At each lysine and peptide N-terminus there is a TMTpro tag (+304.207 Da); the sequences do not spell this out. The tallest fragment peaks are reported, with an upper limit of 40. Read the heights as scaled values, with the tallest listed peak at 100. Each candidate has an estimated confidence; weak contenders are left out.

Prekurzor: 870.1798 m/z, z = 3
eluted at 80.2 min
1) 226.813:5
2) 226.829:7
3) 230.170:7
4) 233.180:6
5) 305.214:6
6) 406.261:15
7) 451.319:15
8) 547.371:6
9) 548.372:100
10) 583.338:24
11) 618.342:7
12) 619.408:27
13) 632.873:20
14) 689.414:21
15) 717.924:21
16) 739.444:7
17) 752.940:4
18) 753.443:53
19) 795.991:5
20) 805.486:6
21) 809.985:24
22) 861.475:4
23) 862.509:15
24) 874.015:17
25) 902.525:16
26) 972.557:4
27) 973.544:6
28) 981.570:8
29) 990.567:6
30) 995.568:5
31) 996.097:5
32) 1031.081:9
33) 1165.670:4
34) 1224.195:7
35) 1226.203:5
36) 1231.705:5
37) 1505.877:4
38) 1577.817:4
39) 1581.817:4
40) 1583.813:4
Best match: TPDKDVIGAIQGWAPK, 0.99
Mods: only the fixed ones; Elemental formula: C101[13C]21H197N23[15N]6O32; Monoisotopic mass: 2607.5206 Da; Precursor mass error: -1.2 ppm; Backbone bonds with an ion: 13 of 15; Neutral mass: 2607.518 Da; Stretches of unproven order: P2-D3, K4-D5
Explained peaks: y1 +K 451.319 | y2 +P 548.372 | y3 +A 619.408 | y4 +W 805.486 | y5 +G 862.509 | y6 +Q 990.567 | y9 +GAI 1231.705 | y13^2+ 996.097 | b1 +T 406.261 | b3 +PD 618.342 | b5 +KD 1165.670 | b5^2+ 583.338 | b6^2+ +V 632.873 | b7^2+ +I 689.414 | b8^2+ +G 717.924 | b9 +A 1505.877 | b9^2+ 753.443 | b10^2+ +I 809.985 | b11^2+ +Q 874.015 | b12^2+ +G 902.525 | b13^2+ +W 995.568 | b14^2+ +A 1031.081 | y6-NH3 973.544 | intact tag 305.214

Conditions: Derived from Bdellovibrio bacteriovorus HD100. The sample: strain: HD100 and K-12 MG1655; material: cell pellet; genotype: wild type; medium: Ca/HEPES buffer. Enzymatic digestion was performed using trypsin. MS/MS acquired on Orbitrap Fusion Lumos.